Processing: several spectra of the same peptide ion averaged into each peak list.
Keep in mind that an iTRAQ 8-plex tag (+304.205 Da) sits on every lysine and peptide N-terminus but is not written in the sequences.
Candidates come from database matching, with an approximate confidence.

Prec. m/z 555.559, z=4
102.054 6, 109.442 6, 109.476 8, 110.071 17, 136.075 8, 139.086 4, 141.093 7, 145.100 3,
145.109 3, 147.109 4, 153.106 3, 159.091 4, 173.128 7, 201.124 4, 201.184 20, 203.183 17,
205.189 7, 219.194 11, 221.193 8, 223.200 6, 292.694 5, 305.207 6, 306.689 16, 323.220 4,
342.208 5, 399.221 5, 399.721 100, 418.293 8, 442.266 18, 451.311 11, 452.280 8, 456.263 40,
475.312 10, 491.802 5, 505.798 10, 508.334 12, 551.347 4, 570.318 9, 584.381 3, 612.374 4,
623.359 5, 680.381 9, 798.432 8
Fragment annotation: 451.311 -> y1, 508.334 -> y2, 623.359 -> y3, 680.381 -> y4, 418.293 -> b1, 475.312 -> b2, 612.374 -> b3, 306.689 -> b3^2+, 342.208 -> b4^2+, 798.432 -> b5, 399.721 -> b5^2+, 456.263 -> b6^2+, 505.798 -> b7^2+, 570.318 -> b8^2+, 584.381 -> a3, 173.128 -> int. SL-28, 201.124 -> int. SL, 399.221 -> int. ADLV, 102.054 -> immonium E, 110.071 -> immonium H, 305.207 -> intact tag
Hits:
1. LGHADLVEEASLGDGK, firm
Modifications: only the fixed ones; Formula: C82[13C]14H159N25[15N]2O32; Calculated monoisotopic mass: 2218.2055 Da; Backbone bonds with an ion: 12 of 15; Source protein: T-complex protein 1 subunit delta (CCT4, Q9LV21); Residues whose order the peaks leave open: E9-L12

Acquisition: The sample was taken from Arabidopsis thaliana. The fragmentation method was HCD.